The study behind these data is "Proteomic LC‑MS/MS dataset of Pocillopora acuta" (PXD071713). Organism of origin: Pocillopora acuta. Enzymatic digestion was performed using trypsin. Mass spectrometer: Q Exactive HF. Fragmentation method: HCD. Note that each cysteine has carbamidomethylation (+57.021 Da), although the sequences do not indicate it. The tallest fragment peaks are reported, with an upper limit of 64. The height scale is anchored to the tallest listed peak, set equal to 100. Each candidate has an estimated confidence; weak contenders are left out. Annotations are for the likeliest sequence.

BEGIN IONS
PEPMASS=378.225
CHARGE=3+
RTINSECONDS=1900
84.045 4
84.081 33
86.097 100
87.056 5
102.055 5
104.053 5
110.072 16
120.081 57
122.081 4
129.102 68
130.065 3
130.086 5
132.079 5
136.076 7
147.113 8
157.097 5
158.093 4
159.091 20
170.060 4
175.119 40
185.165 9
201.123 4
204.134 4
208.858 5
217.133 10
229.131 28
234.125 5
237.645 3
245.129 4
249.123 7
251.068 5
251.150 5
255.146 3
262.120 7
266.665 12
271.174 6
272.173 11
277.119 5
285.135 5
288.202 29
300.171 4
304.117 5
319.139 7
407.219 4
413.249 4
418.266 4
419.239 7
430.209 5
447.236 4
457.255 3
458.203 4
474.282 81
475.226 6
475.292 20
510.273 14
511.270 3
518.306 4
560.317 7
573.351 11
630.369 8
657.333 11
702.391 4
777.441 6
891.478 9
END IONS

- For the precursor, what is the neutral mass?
  (m/z − 1.00728) × 3 = 1131.653 Da.

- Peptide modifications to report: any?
  No, none to report.

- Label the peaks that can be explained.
  84.081 → imm(K-NH3)
86.097 → imm(L/I)
87.056 → imm(N)
120.081 → imm(F)
129.102 → GV-CO internal
157.097 → GV internal
158.093 → y1-NH3+
159.091 → imm(W)
175.119 → y1+
229.131 → y3-NH3++
234.125 → NF-CO internal
237.645 → y3++
262.120 → NF internal
271.174 → y2-NH3+
272.173 → WL-CO internal
288.202 → y2+
300.171 → WL internal
319.139 → NFG internal
447.236 → KNFG internal
457.255 → y3-NH3+
474.282 → y3+
560.317 → b5+
573.351 → y4+
630.369 → y5+
777.441 → y6+
891.478 → y7+

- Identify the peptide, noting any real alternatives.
  IKNFGVWLR (prob. 99%)